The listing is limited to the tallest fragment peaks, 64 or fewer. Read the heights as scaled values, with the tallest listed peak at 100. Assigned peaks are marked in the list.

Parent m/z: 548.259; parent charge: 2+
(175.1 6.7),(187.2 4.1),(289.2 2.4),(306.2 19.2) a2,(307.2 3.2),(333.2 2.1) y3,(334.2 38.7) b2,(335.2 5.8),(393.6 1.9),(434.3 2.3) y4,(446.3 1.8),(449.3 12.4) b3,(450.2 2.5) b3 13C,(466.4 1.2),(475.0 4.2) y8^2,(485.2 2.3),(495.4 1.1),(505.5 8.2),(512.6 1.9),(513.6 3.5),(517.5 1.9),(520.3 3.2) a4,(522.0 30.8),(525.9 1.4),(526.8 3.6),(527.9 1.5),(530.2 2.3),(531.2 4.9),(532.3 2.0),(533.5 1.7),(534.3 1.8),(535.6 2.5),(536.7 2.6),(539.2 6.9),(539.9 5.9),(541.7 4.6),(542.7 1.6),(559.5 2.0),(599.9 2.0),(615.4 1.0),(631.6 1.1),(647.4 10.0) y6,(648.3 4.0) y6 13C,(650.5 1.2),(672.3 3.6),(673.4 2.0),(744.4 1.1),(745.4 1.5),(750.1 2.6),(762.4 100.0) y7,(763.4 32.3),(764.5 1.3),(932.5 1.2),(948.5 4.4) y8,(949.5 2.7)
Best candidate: FWDVNTGEK
Assignment confidence: 99%
Next best: none in contention
Formula: C50H70N12O16
Monoisotopic mass: 1094.5033 Da
Intensity explained: 54%
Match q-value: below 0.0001
Organism: Eubacterium limosum
Precursor neutral mass: 1094.503 Da
Residues whose order the peaks leave open: V4-N5, G7-K9

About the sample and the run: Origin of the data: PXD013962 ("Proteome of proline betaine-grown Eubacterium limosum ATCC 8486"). The sample analysed here came from Eubacterium limosum. Recorded for this sample: strain: ATCC 8486; material: cells; medium: defined medium with 50 mM proline betaine; treatment: growth substrate proline betaine. Peptides were produced with trypsin as the protease. Instrument for these spectra: Orbitrap Fusion. Expect fragment mass errors of up to 0.5 m/z.